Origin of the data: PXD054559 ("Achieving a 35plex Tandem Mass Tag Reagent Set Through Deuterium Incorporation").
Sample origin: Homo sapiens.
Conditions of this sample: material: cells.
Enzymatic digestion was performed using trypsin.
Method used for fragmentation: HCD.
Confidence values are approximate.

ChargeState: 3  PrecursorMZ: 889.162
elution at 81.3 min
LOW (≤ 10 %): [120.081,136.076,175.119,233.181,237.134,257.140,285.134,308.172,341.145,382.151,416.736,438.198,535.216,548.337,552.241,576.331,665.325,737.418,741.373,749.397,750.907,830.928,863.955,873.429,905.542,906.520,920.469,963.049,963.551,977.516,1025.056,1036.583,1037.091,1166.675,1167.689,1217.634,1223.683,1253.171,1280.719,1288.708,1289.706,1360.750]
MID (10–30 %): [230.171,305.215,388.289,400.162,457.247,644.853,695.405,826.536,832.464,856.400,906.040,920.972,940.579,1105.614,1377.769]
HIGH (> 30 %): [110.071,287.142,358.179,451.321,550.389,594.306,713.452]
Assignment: [Acetyl]-MLAVHFDK[TMTpro]PGGPENLYVK[TMTpro] (prob. 99%)
Chemical formula: C111[13C]14H195N25[15N]4O32S
Theoretical neutral mass: 2664.4595 Da
Bonds covered: 15 of 17
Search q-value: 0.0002
Protein's organism: Homo sapiens
Measured neutral mass: 2664.464 Da
What each peak is: 110.071: immonium H | 120.081: immonium F | 136.076: immonium Y | 237.134: internal VH | 257.140: internal HF-CO | 285.134: internal HF | 287.142: b(2) | 305.215: cleaved tag | 308.172: internal AVH | 341.145: internal PEN | 358.179: b(3) | 400.162: internal HFD | 438.198: internal PGGPE | 451.321: y(1) | 457.247: b(4) | 548.337: internal DK[TMTpro] | 550.389: y(2) | 552.241: internal PGGPEN | 594.306: b(5) | 644.853: b(8)++ | 695.405: internal FDK[TMTpro] | 713.452: y(3) | 741.373: b(6) | 826.536: y(4) | 832.464: internal HFDK[TMTpro] | 856.400: b(7) | 905.542: y(11)++ | 906.040: y(11)++ iso1 | 920.469: b(14)++ | 920.972: b(14)++ iso1 | 940.579: y(5) | 963.049: y(12)++ | 963.551: y(12)++ iso1 | 1036.583: y(13)++ | 1037.091: y(13)++ iso1 | 1166.675: y(7) | 1223.683: y(8) | 1280.719: y(9) | 1288.708: b(8) | 1289.706: b(8) iso1 | 1360.750: y(10)-NH3 | 1377.769: y(10)